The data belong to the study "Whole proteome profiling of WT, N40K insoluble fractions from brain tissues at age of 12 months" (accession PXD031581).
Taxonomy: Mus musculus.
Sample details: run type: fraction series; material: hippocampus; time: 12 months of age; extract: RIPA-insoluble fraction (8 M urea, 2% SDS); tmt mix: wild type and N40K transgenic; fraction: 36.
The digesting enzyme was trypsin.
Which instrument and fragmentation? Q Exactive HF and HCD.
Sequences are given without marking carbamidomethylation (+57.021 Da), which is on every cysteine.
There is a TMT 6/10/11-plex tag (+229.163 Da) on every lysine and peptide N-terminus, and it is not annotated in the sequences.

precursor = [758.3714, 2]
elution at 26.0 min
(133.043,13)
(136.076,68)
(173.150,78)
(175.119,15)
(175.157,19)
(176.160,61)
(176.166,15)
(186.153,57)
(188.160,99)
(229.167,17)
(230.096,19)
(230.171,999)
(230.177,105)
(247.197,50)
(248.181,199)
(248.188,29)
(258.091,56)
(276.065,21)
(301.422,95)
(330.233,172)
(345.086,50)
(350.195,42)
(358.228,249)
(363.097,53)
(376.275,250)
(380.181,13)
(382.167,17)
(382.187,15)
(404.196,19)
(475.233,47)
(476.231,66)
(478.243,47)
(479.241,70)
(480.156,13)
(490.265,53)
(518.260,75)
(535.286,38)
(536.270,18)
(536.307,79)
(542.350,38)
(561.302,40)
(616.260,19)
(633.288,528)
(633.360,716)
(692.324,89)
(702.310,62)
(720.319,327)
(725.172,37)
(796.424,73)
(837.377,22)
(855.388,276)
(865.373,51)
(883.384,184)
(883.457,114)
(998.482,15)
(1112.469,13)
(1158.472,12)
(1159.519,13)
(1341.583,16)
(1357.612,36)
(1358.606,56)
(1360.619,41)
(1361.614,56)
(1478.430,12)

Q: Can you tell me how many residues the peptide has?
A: Number of residues: 8.

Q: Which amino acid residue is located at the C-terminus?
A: K (lysine).

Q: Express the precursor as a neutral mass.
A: 1514.728 Da. Working: subtract the proton mass 1.00728 from the m/z, then multiply by 2.

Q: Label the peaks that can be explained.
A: y1 at 376.275 | y2 at 536.307 | y3 at 633.360 | y4 at 796.424 | y5 at 883.457 | y6 at 998.482 | b1 at 358.228 | b2 at 518.260 | b3 at 633.288 | b4 at 720.319 | b5 at 883.384 | b3-NH3 at 616.260 | b4-H2O at 702.310 | b5-H2O at 865.373 | a1 at 330.233 | a2 at 490.265 | a4 at 692.324 | a5 at 855.388 | internal PC-CO at 230.096 | internal PC at 258.091 | internal CD at 276.065 | internal CDS-H2O at 345.086 | internal CDS at 363.097 | imm(C(cam)) at 133.043 | imm(Y) at 136.076 | cleaved tag at 230.171

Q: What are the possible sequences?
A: QCDSYPCK (0.99)

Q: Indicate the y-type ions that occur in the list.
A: y1, y2, y3, y4, y5 and y6.

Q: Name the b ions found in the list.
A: b1, b2, b3, b4 and b5.

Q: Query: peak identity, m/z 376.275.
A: The peak at m/z 376.275 belongs to y1, i.e. the last residue (K), charge 1+.

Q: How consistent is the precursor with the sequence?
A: The theoretical value, m/z 758.3704, yields a relative error of +1.3 ppm.